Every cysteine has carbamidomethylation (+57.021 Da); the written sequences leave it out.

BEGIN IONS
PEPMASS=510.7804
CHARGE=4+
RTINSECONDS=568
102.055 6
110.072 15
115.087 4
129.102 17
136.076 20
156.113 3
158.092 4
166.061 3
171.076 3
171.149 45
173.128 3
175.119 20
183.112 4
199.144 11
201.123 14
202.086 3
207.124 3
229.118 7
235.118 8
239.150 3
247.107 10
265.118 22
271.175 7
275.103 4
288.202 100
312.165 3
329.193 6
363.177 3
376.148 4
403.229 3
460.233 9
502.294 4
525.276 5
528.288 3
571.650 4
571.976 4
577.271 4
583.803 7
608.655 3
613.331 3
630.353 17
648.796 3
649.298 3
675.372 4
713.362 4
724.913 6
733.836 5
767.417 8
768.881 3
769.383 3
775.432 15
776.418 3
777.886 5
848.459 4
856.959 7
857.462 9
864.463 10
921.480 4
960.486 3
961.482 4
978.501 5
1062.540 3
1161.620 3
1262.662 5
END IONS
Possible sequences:
#1 VVEYTVSRKNPHQVDLR, 0.99
Molecular formula: C89H146N28O27; Precursor error: +0.6 ppm; Intensity explained: 77%; From protein: Hedgehog-interacting protein (HHIP, Q96QV1); Species: Homo sapiens; Stretches of unproven order: S7-K9
Peaks accounted for:
175.119 → y1
288.202 → y2
403.229 → y3
502.294 → y4
630.353 → y5
767.417 → y6
864.463 → y7
978.501 → y8
675.372 → y11 2+
724.913 → y12 2+
775.432 → y13 2+
856.959 → y14 2+
571.650 → y14 3+
921.480 → y15 2+
199.144 → b2
158.092 → y1-NH3
271.175 → y2-NH3
613.331 → y5-NH3
960.486 → y8-H2O
961.482 → y8-NH3
848.459 → y14-NH3 2+
171.149 → a2
173.128 → int. TV-CO
183.112 → int. TV-H2O
201.123 → int. TV
207.124 → int. PH-CO
229.118 → int. VE
235.118 → int. PH
247.107 → int. YT-H2O
265.118 → int. YT
363.177 → int. PHQ
577.271 → int. PHQVD
102.055 → imm. E
110.072 → imm. H
136.076 → imm. Y
857.462 → y14 2+ isotope

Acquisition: Taxon: Homo sapiens. Recorded for this sample: strain: HUVEC (primary human umbilical vein endothelial cells); treatment: untreated; method: shotgun LC-MS/MS, Q Exactive. Proteins were cut into peptides with trypsin. The experiment used HCD for fragmentation.